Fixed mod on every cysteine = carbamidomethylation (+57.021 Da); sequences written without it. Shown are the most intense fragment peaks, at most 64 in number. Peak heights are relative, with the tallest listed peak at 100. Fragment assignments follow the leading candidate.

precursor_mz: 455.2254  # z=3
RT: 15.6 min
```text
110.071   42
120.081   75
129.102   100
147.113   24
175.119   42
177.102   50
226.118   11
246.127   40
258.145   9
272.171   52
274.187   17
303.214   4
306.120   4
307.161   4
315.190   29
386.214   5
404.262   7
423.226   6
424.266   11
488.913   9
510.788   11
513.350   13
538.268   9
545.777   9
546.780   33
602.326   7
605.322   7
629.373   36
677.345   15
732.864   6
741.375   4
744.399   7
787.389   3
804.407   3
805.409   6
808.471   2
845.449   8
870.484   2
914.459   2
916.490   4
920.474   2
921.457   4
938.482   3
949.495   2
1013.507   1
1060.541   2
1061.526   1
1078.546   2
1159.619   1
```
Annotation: y1 175.119, y2 303.214, y3 404.262, y5 629.373, y5(2+) 315.190, y6 744.399, y7 845.449, y7(2+) 423.226, y8 916.490, y10(2+) 545.777, y11(2+) 602.326, a2 246.127
Candidate: CLSSATDPQTKR
Match probability: 0.99
Modifications: only the fixed ones; Cleavages seen: 9 of 11; Protein: Protein transport protein Sec31A (SEC31A, O94979); Species: Homo sapiens; Measured neutral mass: 1362.654 Da

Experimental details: The sample was prepared from Homo sapiens. Enzymatic digestion was performed using trypsin. Tandem mass spectra were obtained by HCD.